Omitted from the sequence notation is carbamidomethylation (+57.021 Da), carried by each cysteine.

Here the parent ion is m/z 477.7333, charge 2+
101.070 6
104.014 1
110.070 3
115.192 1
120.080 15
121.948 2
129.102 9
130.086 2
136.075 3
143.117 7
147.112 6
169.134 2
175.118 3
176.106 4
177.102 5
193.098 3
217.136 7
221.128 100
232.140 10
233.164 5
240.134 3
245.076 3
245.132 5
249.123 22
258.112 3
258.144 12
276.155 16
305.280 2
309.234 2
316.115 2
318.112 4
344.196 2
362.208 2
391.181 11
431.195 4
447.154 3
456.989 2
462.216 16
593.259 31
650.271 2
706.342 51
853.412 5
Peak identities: F immonium at 120.080, y1-H2O at 129.102, y1-NH3 at 130.086, y1 at 147.112, int(LM-CO) at 217.136, a2 at 221.128, int(DE) at 245.076, int(LM) at 245.132, b2 at 249.123, y2-H2O at 258.144, y2 at 276.155, int(ADE) at 316.115, int(MAD) at 318.112, b3-H2O at 344.196, b3 at 362.208, y3 at 391.181, int(LMAD) at 431.195, int(MADE) at 447.154, y4 at 462.216, y5 at 593.259, y6 at 706.342, y7 at 853.412
Matches:
#1 TFLMADEK | high, 99%
Molecular formula: C42H67N9O14S
Monoisotopic mass: 953.4528 Da
Matched intensity: 82%
Bond coverage: 7 of 7
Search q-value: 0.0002
Precursor neutral mass: 953.452 Da

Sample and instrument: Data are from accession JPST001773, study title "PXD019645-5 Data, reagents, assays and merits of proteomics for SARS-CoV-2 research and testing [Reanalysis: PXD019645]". Peptides were generated by digestion with trypsin. What were the spectra measured on? Orbitrap Fusion Lumos.